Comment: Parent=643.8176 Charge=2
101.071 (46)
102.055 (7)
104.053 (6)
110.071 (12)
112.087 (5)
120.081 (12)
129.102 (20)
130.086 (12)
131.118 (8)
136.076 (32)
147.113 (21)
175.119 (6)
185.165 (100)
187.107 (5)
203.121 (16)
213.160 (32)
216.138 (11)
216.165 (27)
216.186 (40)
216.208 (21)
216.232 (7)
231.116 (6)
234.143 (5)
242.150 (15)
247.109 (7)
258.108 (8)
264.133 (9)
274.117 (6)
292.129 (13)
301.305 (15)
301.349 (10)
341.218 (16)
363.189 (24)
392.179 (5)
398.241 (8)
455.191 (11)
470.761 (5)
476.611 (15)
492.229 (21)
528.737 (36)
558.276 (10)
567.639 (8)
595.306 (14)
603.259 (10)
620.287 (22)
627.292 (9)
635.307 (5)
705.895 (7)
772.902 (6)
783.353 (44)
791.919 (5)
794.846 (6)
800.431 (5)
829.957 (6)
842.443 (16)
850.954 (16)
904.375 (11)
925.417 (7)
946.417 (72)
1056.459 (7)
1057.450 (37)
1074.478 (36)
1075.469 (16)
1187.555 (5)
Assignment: VLQYYQESEK (confidence 99%)
Share of listed intensity explained: 63%; Bond coverage: 8 of 9; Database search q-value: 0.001; Species: Mus musculus; Neutral mass: 1285.621 Da
Peak annotations:
101.071: Imm-Q
102.055: Imm-E
129.102: y1-H2O
130.086: y1-NH3
136.076: Imm-Y
147.113: y1
185.165: a2
213.160: b2
242.150: int LQ
258.108: int QE
264.133: int QY-CO
292.129: int QY
341.218: b3
363.189: y3
392.179: y6^2
455.191: int QYY
492.229: y4
528.737: y8-H2O^2
603.259: y5-NH3
620.287: y5
635.307: precursor-NH3^2
783.353: y6
946.417: y7
1056.459: y8-H2O
1057.450: y8-NH3
1074.478: y8
1187.555: y9

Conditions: Species of origin: Mus musculus. Sample details: strain: C57BL/10J; extract: SDS lysate, MED FASP LysC and trypsin digest. Peptides were generated by digestion with trypsin. Instrument = Q Exactive HF; fragmentation = HCD.